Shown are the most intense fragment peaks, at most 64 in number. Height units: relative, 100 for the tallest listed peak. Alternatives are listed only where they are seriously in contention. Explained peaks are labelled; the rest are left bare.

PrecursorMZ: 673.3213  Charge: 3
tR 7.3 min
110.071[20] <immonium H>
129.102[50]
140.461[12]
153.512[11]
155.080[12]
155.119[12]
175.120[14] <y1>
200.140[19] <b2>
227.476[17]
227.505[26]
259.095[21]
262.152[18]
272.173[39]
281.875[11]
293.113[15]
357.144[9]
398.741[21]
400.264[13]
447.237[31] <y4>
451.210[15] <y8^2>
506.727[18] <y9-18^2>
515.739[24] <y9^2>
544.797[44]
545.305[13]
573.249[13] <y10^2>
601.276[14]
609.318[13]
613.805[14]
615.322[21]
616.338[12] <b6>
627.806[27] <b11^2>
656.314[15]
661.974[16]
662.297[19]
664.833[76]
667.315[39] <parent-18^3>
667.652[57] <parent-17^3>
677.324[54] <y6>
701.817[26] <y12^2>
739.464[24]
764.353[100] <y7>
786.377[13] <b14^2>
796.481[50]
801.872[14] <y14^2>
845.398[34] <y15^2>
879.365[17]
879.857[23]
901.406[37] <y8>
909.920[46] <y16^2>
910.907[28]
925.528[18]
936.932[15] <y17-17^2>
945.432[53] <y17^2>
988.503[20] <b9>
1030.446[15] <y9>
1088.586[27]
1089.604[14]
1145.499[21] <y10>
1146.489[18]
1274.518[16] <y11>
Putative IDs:
#1 KAESSLKEDEHSTEGNTR (confidence 99%)
Elemental formula: C80H132N26O35; Precursor mass error: +3.6 ppm; Explained intensity: 50%; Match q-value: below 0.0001; Order not fixed by the main ion series: S5-L6, T13-E14, G15-T17

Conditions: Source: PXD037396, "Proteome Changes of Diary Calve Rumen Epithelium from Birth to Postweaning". Source species: Bos taurus. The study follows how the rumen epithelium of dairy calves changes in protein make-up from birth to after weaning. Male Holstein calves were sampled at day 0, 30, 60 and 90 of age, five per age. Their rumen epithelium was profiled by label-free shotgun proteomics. The sample: strain: Holstein; material: rumen epithelium. The peptides result from digestion with trypsin. Which instrument and fragmentation? Q Exactive HF and HCD.